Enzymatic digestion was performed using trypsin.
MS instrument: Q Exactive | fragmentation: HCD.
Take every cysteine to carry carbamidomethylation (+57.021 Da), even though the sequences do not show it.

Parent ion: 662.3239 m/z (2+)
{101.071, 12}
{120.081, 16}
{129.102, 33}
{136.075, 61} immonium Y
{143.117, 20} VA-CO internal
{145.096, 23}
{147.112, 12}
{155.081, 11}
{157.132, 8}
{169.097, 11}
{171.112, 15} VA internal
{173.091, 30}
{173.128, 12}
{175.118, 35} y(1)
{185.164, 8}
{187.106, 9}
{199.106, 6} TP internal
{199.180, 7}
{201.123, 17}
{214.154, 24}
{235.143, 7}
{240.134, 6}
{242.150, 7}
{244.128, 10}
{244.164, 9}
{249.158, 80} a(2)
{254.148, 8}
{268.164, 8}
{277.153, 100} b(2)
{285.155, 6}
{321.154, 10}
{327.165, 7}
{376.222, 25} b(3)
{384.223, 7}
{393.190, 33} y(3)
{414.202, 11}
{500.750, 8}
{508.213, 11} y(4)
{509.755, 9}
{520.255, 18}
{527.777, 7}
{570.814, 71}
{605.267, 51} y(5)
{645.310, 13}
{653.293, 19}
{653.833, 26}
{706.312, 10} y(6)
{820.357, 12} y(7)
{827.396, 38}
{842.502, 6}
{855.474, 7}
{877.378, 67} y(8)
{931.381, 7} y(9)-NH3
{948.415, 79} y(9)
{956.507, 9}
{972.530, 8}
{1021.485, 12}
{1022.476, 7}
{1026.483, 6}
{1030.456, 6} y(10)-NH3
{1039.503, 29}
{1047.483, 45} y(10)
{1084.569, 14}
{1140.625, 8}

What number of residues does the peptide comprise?
The peptide is 12 residues long.

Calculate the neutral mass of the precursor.
It is 1322.633 Da, since (m/z − 1.00728) × 2 gives that value.

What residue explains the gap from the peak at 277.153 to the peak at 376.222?
Difference 99.069, in line with valine (V) (residue mass 99.068).

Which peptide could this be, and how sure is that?
LYVAGNTPN[+0.9840]SMR (99%)

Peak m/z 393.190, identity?
mz=393.190; ion=y(3); description=the last 3 residues (SMR), charge 1+

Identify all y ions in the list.
y1, y3, y4, y5, y6, y7, y8, y9 and y10.

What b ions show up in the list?
b2 and b3.